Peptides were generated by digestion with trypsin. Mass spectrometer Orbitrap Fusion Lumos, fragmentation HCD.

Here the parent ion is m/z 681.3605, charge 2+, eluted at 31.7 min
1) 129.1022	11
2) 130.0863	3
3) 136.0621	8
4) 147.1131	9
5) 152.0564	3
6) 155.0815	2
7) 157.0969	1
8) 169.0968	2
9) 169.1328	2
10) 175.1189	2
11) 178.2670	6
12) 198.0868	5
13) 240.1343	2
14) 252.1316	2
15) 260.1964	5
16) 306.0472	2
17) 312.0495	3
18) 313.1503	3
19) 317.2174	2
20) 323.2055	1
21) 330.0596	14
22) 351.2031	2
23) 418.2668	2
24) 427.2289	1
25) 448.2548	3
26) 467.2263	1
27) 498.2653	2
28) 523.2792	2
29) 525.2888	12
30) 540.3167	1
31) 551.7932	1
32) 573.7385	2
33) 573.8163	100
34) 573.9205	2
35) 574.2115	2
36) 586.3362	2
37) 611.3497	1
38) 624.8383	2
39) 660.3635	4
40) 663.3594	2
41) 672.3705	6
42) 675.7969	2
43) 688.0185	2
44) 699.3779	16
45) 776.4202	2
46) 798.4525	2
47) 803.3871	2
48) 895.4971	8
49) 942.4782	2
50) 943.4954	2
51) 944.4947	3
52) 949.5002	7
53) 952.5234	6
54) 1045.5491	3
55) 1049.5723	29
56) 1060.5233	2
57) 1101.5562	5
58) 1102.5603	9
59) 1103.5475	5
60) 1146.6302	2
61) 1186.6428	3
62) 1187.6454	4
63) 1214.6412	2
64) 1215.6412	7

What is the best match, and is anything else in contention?
GSAPPGPVPEGQIR, 99%

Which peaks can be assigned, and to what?
175.1189 y1
699.3779 y6
798.4525 y7
895.4971 y8
448.2548 y8²⁺
952.5234 y9
1049.5723 y10
525.2888 y10²⁺
1146.6302 y11
573.8163 y11²⁺
313.1503 b4
467.2263 b6
198.0868 b3-H2O
155.0815 int(PG)
169.0968 int(AP)
252.1316 int(PPG)
351.2031 int(PGPV)

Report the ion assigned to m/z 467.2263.
m/z 467.2263 corresponds to b6, i.e. the first 6 residues (GSAPPG), charge 1+.

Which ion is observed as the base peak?
You are looking at y11²⁺ at m/z 573.8163, which corresponds to the last 11 residues (PPGPVPEGQIR), charge 2+.